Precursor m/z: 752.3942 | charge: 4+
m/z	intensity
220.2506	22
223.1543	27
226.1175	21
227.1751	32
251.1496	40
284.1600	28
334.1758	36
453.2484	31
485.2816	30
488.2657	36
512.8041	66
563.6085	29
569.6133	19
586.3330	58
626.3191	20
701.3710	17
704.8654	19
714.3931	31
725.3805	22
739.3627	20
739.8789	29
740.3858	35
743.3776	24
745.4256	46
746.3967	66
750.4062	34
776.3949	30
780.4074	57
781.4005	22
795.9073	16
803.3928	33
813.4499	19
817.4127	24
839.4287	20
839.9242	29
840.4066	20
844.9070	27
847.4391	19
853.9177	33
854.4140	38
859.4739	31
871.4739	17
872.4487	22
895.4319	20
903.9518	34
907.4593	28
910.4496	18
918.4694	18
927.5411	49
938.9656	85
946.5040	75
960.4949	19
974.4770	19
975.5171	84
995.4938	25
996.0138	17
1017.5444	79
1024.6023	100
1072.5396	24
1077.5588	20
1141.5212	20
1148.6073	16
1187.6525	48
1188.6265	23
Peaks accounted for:
a2	223.1543
b2	251.1496
b15³⁺	569.6133
b17³⁺	626.3191
b13²⁺	739.3627
y6	746.3967
b14²⁺	803.3928
y15-NH3²⁺	813.4499
b15-H2O²⁺	844.9070
b15²⁺	853.9177
b15²⁺+i	854.4140
y7	859.4739
b16²⁺	910.4496
b17²⁺	938.9656
y8	946.5040
y9	1017.5444
y11	1187.6525
Best candidate: HIGPGDKDQREMLQTLGLASIDELIEK
How sure: 0.90
Modifications: none; Elemental formula: C129H216N36O44S; Monoisotopic mass: 3005.5492 Da; Explained intensity: 32%; Cleavages seen: 10 of 26; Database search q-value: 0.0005; Protein: Glycine dehydrogenase (decarboxylating), mitochondrial (GLDC, P23378); Measured neutral mass: 3005.548 Da; Stretches of unproven order: H1-I2, G3-L13, D22-K27

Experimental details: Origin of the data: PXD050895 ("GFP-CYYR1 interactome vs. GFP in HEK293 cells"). Source species: Homo sapiens. Sample conditions: strain: HEK293; material: cell lysate; extract: GFP-Trap affinity pull-down. Proteins were subjected to digestion with trypsin. Tandem mass spectra were obtained on Q Exactive HF-X by means of HCD fragmentation.